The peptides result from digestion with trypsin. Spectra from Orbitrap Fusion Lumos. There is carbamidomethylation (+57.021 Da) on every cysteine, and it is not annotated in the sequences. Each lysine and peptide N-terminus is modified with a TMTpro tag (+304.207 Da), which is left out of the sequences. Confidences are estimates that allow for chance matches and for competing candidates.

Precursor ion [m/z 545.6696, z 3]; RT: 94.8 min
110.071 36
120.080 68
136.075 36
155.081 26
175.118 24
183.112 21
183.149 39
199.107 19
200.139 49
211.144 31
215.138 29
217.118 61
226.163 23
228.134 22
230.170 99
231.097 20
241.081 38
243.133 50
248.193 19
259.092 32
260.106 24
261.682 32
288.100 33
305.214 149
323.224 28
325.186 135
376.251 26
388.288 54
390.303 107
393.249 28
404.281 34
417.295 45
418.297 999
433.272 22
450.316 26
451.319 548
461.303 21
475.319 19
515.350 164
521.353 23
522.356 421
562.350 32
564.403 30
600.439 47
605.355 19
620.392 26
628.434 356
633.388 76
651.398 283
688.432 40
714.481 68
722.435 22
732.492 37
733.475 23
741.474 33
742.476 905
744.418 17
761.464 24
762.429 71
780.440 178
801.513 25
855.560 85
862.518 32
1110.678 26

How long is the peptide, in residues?
Residue count: 9.

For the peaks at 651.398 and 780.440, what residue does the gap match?
Observed difference: 129.042. Matching residue: glutamate (E). Residue mass: 129.043.

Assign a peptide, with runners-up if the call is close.
LPLNIEEAK
ID confidence: confident
Next best: none close

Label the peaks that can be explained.
mz,ion
183.149,internal-PL-CO
200.139,internal-LN-CO
211.144,internal-PL
215.138,internal-IE-CO
226.163,y1++
228.134,internal-LN
231.097,internal-EE-CO
241.081,internal-EE-H2O
243.133,internal-IE
259.092,internal-EE
261.682,y2++
305.214,cleaved tag
325.186,internal-PLN
390.303,a1+
418.297,b1+
451.319,y1+
515.350,b2+
522.356,y2+
600.439,a3+
628.434,b3+
633.388,y3-H2O+
651.398,y3+
714.481,a4+
742.476,b4+
762.429,y4-H2O+
780.440,y4+
855.560,b5+

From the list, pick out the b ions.
b1, b2, b3, b4 and b5.

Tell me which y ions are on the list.
y1, y2, y3 and y4.